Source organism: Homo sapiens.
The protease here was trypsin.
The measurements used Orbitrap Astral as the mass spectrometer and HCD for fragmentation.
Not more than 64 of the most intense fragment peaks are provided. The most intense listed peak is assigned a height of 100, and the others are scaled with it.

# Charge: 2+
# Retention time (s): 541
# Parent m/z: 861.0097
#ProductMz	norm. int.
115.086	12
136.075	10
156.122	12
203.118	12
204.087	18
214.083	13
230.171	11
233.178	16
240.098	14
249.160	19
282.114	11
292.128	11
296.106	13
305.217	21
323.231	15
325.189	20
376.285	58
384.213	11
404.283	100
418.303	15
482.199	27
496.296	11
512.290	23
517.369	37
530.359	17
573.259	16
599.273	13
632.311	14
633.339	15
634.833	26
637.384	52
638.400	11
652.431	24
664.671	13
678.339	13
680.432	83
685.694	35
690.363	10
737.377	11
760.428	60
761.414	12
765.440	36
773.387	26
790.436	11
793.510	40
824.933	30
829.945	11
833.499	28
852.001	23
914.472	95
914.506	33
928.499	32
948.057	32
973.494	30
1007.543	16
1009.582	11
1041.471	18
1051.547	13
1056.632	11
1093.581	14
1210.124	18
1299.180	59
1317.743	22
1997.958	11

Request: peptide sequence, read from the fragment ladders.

Charge 2+ and m/z 861.0097 put the neutral mass of the precursor at 1720.005 Da.

y ions in order from the C-terminus, measured from water plus a proton (19.018):
y? 637.384: +618.366 = a gap (could be K(+304.21) + W, in either order)
y? 765.440: +128.056 = Q
y? 928.499: +163.059 = Y
y? 1317.743: +389.244 = a gap, left open
Intact peptide (MH+) less the final y ion: 403.27 = V with the terminal +304.21

b ions, from the N-terminus, starting at a proton (1.007):
b1 404.283: +403.276 = V with the terminal +304.21
b2 517.369: +113.086 = L/I
b3 680.432: +163.063 = Y
b4 793.510: +113.078 = L/I

The steps fix (tmtpro)-VLYLYQ[618.366 Da], where a mass stands for residues that they leave open. Each L may be isoleucine.

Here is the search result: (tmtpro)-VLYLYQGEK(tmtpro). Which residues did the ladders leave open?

- GEK(tmtpro): calculated 618.366, observed 618.366
The whole peptide comes to 1720.006 Da, against 1720.005 measured.

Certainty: 0.99
Ion assignments: {"imm(Y)": 136.08, "whole tag": 305.22, "a1": 376.29, "b1": 404.28, "y6-18^2": 512.29, "b2": 517.37, "y3": 637.38, "a3": 652.43, "b3": 680.43, "y4": 765.44, "b4": 793.51, "parent-18^2": 852.00, "y5": 928.50, "y8": 1317.74}